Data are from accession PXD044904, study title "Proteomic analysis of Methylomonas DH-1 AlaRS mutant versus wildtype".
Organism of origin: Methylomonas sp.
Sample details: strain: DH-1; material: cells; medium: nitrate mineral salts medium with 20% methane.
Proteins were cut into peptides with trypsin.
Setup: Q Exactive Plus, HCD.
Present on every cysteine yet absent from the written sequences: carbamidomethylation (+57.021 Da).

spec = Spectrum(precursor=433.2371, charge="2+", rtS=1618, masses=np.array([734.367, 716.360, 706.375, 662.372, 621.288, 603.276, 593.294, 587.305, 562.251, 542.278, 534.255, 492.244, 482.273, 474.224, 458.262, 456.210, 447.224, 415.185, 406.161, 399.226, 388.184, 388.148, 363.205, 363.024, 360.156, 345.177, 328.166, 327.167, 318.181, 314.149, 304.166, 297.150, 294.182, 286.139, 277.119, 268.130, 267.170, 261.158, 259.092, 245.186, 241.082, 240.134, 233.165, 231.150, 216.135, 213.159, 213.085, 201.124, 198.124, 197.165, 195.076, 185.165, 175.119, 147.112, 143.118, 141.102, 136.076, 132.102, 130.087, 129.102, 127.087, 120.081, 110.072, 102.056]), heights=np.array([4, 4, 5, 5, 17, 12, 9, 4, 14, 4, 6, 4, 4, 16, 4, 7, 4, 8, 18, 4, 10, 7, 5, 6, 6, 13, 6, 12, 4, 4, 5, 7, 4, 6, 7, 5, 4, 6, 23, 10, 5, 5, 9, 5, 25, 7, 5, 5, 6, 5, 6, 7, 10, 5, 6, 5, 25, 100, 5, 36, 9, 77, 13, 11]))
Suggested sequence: SKEEFLI
Confidence in the match: 0.95
Other candidates: none
Molecular formula: C40H64N8O13
Calculated mass: 864.4593 Da
Precursor error: +0.4 ppm
Intensity explained: 59%
Backbone bonds with an ion: 5 of 6
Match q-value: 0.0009
Neutral mass: 864.460 Da
Stretches of unproven order: S1-K2
What each peak is: 132.102 is y1 | 245.186 is y2 | 216.135 is b2 | 345.177 is b3 | 474.224 is b4 | 621.288 is b5 | 734.367 is b6 | 198.124 is b2-H2O | 327.167 is b3-H2O | 456.210 is b4-H2O | 603.276 is b5-H2O | 716.360 is b6-H2O | 593.294 is a5 | 706.375 is a6 | 233.165 is internal FL-CO | 241.082 is internal EE-H2O | 259.092 is internal EE | 261.158 is internal FL | 277.119 is internal EF | 388.148 is internal EEF-H2O | 406.161 is internal EEF | 534.255 is internal KEEF | 102.056 is immonium E | 120.081 is immonium F